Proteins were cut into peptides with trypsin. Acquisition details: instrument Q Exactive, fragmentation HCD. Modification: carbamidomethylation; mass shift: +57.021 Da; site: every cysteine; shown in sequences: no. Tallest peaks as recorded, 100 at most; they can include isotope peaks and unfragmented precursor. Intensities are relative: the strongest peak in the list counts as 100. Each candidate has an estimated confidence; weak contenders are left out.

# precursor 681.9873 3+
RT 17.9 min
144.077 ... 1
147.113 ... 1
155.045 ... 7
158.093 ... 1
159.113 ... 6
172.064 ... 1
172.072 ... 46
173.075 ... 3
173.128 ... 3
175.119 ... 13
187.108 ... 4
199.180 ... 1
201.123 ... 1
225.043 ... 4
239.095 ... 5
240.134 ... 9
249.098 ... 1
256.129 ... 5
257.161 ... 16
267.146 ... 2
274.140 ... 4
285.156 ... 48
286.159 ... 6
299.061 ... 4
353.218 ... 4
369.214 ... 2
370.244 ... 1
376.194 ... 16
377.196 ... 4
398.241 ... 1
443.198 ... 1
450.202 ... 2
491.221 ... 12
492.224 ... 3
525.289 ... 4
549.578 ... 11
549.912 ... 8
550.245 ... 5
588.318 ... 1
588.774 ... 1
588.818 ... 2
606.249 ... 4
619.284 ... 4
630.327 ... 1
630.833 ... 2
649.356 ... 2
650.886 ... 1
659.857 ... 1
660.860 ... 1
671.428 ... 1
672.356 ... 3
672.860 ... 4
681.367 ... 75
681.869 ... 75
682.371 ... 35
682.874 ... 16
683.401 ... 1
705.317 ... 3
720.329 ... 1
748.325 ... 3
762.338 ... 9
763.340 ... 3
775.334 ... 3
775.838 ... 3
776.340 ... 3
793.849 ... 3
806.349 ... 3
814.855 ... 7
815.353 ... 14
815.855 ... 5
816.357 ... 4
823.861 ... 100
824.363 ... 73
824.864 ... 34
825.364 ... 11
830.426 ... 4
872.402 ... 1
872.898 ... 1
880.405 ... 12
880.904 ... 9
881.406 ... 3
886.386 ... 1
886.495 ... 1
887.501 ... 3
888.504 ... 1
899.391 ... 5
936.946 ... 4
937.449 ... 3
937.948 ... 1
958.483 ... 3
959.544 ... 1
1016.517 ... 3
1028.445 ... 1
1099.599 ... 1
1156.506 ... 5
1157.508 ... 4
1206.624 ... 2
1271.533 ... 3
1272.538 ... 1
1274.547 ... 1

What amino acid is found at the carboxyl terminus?
That is arginine (R).

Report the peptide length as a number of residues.
It contains 18 residues.

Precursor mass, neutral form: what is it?
In daltons, 2042.940, from (m/z − 1.00728) × 3.

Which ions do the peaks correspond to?
a2 (144.077); b2-NH3 (155.045); y1-NH3 (158.093); b2 (172.072); b2 13C (173.075); y1 (175.119); a3 (257.161); b3-H2O (267.146); b3 (285.156); b3 13C (286.159); a4 (370.244); y3 (376.194); y3 13C (377.196); b4 (398.241); y8++ (450.202); y4 (491.221); y4 13C (492.224); y5 (606.249); internal PSYRD (619.284); y6 (705.317); internal PSYRDE (748.325); y7 (762.338); y7 13C (763.340); y13++ (775.334); y13++ 13C (775.838); y13++ 13C2 (776.340); y14-H2O++ (814.855); y14-NH3++ (815.353); y14-NH3++ 13C (815.855); y14-NH3++ 13C2 (816.357); y14++ (823.861); y14++ 13C (824.363); y14++ 13C2 (824.864); y14++ 13C3 (825.364); y15++ (880.405); y15++ 13C (880.904); y15++ 13C2 (881.406); y8 (899.391); y16++ (936.946); y16++ 13C (937.449); y16++ 13C2 (937.948); b9 (1016.517); y9 (1028.445)

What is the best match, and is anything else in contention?
  GNLLPSYRDEHGVDDNSR (0.99)

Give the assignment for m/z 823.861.
That's y14++ at m/z 823.861, in other words the last 14 residues (PSYRDEHGVDDNSR), charge 2+.

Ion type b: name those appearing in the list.
b2, b3, b4 and b9.